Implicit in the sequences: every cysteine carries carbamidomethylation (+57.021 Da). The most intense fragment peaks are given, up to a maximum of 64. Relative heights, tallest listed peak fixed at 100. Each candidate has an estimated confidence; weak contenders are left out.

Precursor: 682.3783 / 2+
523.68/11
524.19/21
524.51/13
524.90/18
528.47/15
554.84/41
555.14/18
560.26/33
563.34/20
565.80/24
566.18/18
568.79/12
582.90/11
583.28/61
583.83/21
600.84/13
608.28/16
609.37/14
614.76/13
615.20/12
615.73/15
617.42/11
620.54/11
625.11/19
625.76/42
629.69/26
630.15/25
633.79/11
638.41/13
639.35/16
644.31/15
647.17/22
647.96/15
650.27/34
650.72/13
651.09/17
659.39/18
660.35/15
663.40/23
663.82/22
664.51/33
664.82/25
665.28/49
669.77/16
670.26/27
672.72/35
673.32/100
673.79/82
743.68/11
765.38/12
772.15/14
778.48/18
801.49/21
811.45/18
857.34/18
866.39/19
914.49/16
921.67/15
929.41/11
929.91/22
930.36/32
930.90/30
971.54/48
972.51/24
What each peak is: 554.84 [y10^2] | 563.34 [b6] | 583.28 [y11^2] | 659.39 [b7-H2O] | 673.32 [precursor-H2O^2] | 801.49 [y7] | 914.49 [y8] | 971.54 [y9] | 972.51 [y9 13C]
Sequences that fit: {"VVGHGLNAQELAR": "98%"}
Modified residues: none
Calculated monoisotopic mass: 1362.7368 Da
Precursor mass error: +3.8 ppm
Matched intensity: 24%
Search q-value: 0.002
Order not shown by the fragments: N7-R13

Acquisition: Source organism: Arabidopsis thaliana. Digest: trypsin. Tandem mass spectra were obtained on Orbitrap Fusion by means of CID fragmentation. Fragment tolerance: 0.5 m/z.